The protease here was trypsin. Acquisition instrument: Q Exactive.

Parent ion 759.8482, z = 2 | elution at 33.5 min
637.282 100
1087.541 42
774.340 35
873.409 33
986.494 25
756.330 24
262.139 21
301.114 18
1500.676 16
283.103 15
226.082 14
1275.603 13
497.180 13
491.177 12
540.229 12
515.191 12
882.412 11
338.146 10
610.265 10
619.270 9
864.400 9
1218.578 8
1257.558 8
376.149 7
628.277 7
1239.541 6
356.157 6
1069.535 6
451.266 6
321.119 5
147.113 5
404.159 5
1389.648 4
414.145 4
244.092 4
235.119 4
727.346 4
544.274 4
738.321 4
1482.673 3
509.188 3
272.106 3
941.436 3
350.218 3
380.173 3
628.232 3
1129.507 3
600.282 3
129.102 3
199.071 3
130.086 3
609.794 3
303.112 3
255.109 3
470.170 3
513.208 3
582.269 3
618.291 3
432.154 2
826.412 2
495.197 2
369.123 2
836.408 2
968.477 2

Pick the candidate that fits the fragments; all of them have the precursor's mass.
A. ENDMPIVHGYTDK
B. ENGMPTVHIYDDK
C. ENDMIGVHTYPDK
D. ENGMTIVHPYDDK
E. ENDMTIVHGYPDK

Answer: D, ENGMTIVHPYDDK. The matched b and y ions number 6 for A, 13 for B, 6 for C, 18 for D and 6 for E.

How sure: almost certain, 99%
Peaks accounted for:
| m/z | ion |
|---|---|
| 129.102 | y1-H2O |
| 130.086 | y1-NH3 |
| 147.113 | y1 |
| 226.082 | b2-H2O |
| 235.119 | HP internal |
| 244.092 | b2 |
| 262.139 | y2 |
| 283.103 | b3-H2O |
| 301.114 | b3 |
| 303.112 | NGM internal |
| 350.218 | IVH internal |
| 376.149 | PYD internal |
| 404.159 | a4 |
| 414.145 | b4-H2O |
| 432.154 | b4 |
| 451.266 | TIVH internal |
| 491.177 | PYDD internal |
| 513.208 | HPYD internal |
| 515.191 | b5-H2O |
| 540.229 | y4 |
| 544.274 | y9^2+ |
| 609.794 | y10^2+ |
| 619.270 | y5-H2O |
| 628.277 | b6-H2O |
| 637.282 | y5 |
| 727.346 | b7-H2O |
| 756.330 | y6-H2O |
| 774.340 | y6 |
| 864.400 | b8-H2O |
| 873.409 | y7 |
| 882.412 | b8 |
| 968.477 | y8-H2O |
| 986.494 | y8 |
| 1069.535 | y9-H2O |
| 1087.541 | y9 |
| 1218.578 | y10 |
| 1239.541 | b11-H2O |
| 1257.558 | b11 |
| 1275.603 | y11 |
| 1389.648 | y12 |